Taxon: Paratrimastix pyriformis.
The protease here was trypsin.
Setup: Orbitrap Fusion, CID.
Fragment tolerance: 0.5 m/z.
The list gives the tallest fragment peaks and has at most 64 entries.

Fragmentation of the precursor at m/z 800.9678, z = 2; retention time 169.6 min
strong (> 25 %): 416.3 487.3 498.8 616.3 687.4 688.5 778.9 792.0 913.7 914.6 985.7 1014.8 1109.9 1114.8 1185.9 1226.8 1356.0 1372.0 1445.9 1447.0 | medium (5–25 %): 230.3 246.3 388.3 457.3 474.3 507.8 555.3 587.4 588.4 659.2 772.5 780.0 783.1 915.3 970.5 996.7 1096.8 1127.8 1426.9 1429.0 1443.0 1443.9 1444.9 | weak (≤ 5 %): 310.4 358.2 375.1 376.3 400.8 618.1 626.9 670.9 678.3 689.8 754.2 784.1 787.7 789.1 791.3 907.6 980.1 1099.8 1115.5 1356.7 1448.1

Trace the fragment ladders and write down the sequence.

Precursor: m/z 800.9678; charge: 2+; neutral mass: 1599.921 Da.

The y ions, taken from the C-terminus, build up from water plus a proton (19.018):
y2 246.3: +227.3 = a gap that could be A + R, or L/I + N, or Q + V
y3 375.1: +128.8 = E
y4 474.3: +99.2 = V
y5 587.4: +113.1 = L/I
y6 688.5: +101.1 = T
y? 985.7: +297.2 = a gap that could be C(+57.02) + H
y? 1114.8: +129.1 = E
y? 1185.9: +71.1 = A
The last y ion falls 415.0 short of MH+, which corresponds to W with the terminal +229.16

Here is the b series, read from the N-terminus and starting from a proton (1.007):
b1 416.3: +415.3 = W with the terminal +229.16
b2 487.3: +71.0 = A
b3 616.3: +129.0 = E
b4 687.4: +71.1 = A
b6 913.7: +226.3 = a gap that could be E + P, or L/I + L/I
b7 1014.8: +101.1 = T
b8 1127.8: +113.0 = L/I
b9 1226.8: +99.0 = V
b10 1356.0: +129.2 = E
b11 1426.9: +70.9 = A
What is left from the last b ion to MH+ less water: 156.0 = R

These singly charged ions give only part of the sequence: [TMT6plex]-WAEA{226.3}TLVEAR. Each L may be isoleucine.

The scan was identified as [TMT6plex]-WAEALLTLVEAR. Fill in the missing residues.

226.3: LL, 226.168 by calculation
Total: 1599.919 Da calculated, 1599.921 Da from the precursor.

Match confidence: firm
Matched peaks: [(246.3, "y2"), (358.2, "y3-NH3"), (375.1, "y3"), (388.3, "a1"), (416.3, "b1"), (474.3, "y4"), (487.3, "b2"), (587.4, "y5"), (588.4, "a3"), (616.3, "b3"), (687.4, "b4"), (688.5, "y6"), (772.5, "a5"), (792.0, "precursor-H2O++"), (913.7, "b6"), (985.7, "y9"), (996.7, "b7-H2O"), (1014.8, "b7"), (1096.8, "y10-H2O"), (1099.8, "a8"), (1109.9, "b8-H2O"), (1114.8, "y10"), (1127.8, "b8"), (1185.9, "y11"), (1226.8, "b9"), (1356.0, "b10"), (1426.9, "b11")]